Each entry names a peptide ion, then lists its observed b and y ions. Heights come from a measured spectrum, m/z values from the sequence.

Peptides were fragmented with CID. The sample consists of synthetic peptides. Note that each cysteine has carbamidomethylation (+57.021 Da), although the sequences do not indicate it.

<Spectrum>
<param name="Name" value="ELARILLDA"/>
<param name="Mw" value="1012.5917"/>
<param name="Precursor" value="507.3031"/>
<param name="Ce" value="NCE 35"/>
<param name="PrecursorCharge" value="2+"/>
<MZ>205.082 243.134 314.171 318.166 348.724 350.721 405.266 431.250 442.782 462.779 470.272 544.334 583.356 696.440 700.435 771.472 809.524 924.551</MZ>
<abundance>753 82 33 720 49 33 82 131 65 999 82 98 82 688 65 213 770 33</abundance>
<ann>"y2" "b2" "b3" "y3" "b6^2" "y6^2" "b7^2" "y4" "y8^2" "b8^2" "b4" "y5" "b5" "b6" "y6" "y7" "b7" "b8"</ann>
</Spectrum>

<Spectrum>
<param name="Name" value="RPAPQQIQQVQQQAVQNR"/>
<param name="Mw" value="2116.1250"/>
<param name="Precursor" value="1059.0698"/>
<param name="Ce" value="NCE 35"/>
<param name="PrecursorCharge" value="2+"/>
<MZ>325.198 417.220 422.251 516.289 524.288 550.310 573.823 587.326 637.852 663.847 678.368 701.881 715.385 765.910 784.419 791.452 801.429 843.443 848.448 850.963 896.974 914.992 919.511 932.493 971.502 972.014 981.019 1047.569 1070.570 1146.638 1198.629 1274.696 1326.687 1402.755 1439.771 1530.814 1567.830 1601.851 1695.889 1700.919 1792.941 1828.978 1863.978 1943.021 1961.031</MZ>
<abundance>59 176 88 235 59 206 59 353 88 29 353 59 294 176 88 411 294 411 29 88 264 88 558 88 529 441 353 264 411 999 411 793 588 646 382 588 206 500 59 676 646 147 881 588 617</abundance>
<ann>"b3" "y3" "b4" "y4" "b9^2" "b5" "b10^2" "y5" "b11^2" "y11^2" "b6" "b12^2" "y6" "b13^2" "y13^2" "b7" "b14^2" "y7" "y14^2" "b15^2" "y15^2" "b16^2" "b8" "y16^2" "y8" "b17^2" "y17^2" "b9" "y9" "b10" "y10" "b11" "y11" "b12" "y12" "b13" "y13" "b14" "y14" "b15" "y15" "b16" "y16" "b17" "y17"</ann>
</Spectrum>

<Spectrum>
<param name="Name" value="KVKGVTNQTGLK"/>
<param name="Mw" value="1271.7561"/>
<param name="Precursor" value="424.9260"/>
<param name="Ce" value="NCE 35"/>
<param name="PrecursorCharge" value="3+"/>
<MZ>130.602 147.113 228.171 256.681 260.197 307.205 317.218 330.687 356.266 364.227 381.211 413.287 418.266 507.291 512.355 523.304 546.325 563.833 572.838 613.403 660.367 761.415 917.505</MZ>
<abundance>30 60 20 20 20 20 70 30 30 50 110 999 170 10 40 170 200 60 310 20 120 30 20</abundance>
<ann>"y2^2" "y1" "b2" "b5^2" "y2" "b6^2" "y3" "y6^2" "b3" "b7^2" "y7^2" "b4" "y4" "b10^2" "b5" "y10^2" "y5" "b11^2" "y11^2" "b6" "y6" "y7" "y9"</ann>
</Spectrum>

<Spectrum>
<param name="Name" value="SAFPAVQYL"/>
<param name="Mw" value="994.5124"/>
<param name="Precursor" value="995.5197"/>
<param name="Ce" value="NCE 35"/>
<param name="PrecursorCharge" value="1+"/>
<MZ>423.224 474.235 522.292 573.303 690.382 701.362 837.451 864.425</MZ>
<abundance>50 30 30 320 999 330 350 699</abundance>
<ann>"y3" "b5" "y4" "b6" "y6" "b7" "y7" "b8"</ann>
</Spectrum>

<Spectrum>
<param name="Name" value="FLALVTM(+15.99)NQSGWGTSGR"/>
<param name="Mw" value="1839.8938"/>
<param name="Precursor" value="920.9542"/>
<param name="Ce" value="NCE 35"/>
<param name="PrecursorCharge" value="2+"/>
<MZ>261.160 319.172 332.197 420.220 445.281 468.220 477.242 525.242 544.349 645.397 649.283 663.321 698.817 720.342 755.359 790.878 792.432 807.374 847.420 906.475 935.433 1034.534 1049.476 1121.566 1178.587 1196.511 1297.559 1364.667 1396.627 1421.688 1509.711 1522.736 1580.749 1609.768 1666.789</MZ>
<abundance>10 90 100 100 130 20 519 20 190 80 80 220 60 450 260 160 140 589 90 100 140 240 360 150 110 240 999 310 250 70 40 100 20 50 30</abundance>
<ann>"b2" "y3" "b3" "y4" "b4" "y9^2" "y5" "y10^2" "b5" "b6" "y12^2" "y6" "y13^2" "y7" "y14^2" "y15^2" "b7" "y8" "y16^2" "b8" "y9" "b9" "y10" "b10" "b11" "y11" "y12" "b12" "y13" "b13" "y14" "b14" "y15" "b15" "b16"</ann>
</Spectrum>

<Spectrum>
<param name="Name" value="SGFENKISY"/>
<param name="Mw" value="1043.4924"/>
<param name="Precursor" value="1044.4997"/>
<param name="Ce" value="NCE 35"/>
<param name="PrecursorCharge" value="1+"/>
<MZ>421.172 510.292 535.215 624.335 663.310 753.378 776.394 863.426 900.446</MZ>
<abundance>30 30 70 40 190 10 999 340 20</abundance>
<ann>"b4" "y4" "b5" "y5" "b6" "y6" "b7" "b8" "y7"</ann>
</Spectrum>

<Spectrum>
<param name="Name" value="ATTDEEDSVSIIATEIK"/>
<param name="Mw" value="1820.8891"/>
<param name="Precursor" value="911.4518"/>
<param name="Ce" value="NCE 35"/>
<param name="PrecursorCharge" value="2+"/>
<MZ>260.197 389.239 490.287 518.209 561.324 647.252 674.408 717.372 762.279 787.492 825.409 849.311 874.524 875.933 948.379 973.593 1035.411 1060.625 1148.495 1175.652 1261.579 1304.694 1332.617 1433.737 1548.764 1562.707 1649.812 1675.791</MZ>
<abundance>20 80 200 40 529 60 609 10 110 210 80 80 999 420 230 220 60 240 90 320 170 230 90 120 50 20 10 40</abundance>
<ann>"y2" "y3" "y4" "b5" "y5" "b6" "y6" "y13^2" "b7" "y7" "y15^2" "b8" "y8" "y16^2" "b9" "y9" "b10" "y10" "b11" "y11" "b12" "y12" "b13" "y13" "y14" "b15" "y15" "b16"</ann>
</Spectrum>

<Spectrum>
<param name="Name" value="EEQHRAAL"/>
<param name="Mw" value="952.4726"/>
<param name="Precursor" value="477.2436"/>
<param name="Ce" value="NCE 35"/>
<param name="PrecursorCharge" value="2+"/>
<MZ>203.139 274.176 348.201 376.178 387.151 411.696 412.722 430.277 524.210 567.336 680.311 695.395 751.348</MZ>
<abundance>71 71 143 214 107 999 428 464 107 357 107 143 71</abundance>
<ann>"y2" "y3" "y6^2" "b6^2" "b3" "b7^2" "y7^2" "y4" "b4" "y5" "b5" "y6" "b6"</ann>
</Spectrum>

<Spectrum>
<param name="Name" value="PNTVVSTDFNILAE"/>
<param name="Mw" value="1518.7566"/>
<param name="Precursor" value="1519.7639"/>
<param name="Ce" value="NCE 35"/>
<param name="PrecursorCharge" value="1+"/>
<MZ>511.287 559.309 598.320 699.367 814.394 922.452 961.463 1009.484 1075.505 1108.552 1188.589 1207.620 1301.674 1308.668 1372.711 1422.711</MZ>
<abundance>90 20 40 30 350 30 270 100 300 70 999 20 539 10 759 40</abundance>
<ann>"b5" "y5" "b6" "b7" "b8" "y8" "b9" "y9" "b10" "y10" "b11" "y11" "b12" "y12" "b13" "y13"</ann>
</Spectrum>

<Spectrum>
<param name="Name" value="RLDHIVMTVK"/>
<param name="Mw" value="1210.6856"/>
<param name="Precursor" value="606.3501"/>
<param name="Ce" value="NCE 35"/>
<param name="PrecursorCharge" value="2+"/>
<MZ>246.181 270.192 318.185 347.229 367.719 385.219 414.244 433.239 478.269 483.763 522.278 533.297 577.338 635.362 690.422 734.431 827.481 865.471 942.508 966.519 1055.592 1065.587</MZ>
<abundance>118 59 118 206 323 999 29 382 470 441 235 147 470 382 59 617 970 441 59 294 59 735</abundance>
<ann>"y2" "b2" "b5^2" "y3" "b6^2" "b3" "y7^2" "b7^2" "y4" "b8^2" "b4" "b9^2" "y5" "b5" "y6" "b6" "y7" "b7" "y8" "b8" "y9" "b9"</ann>
</Spectrum>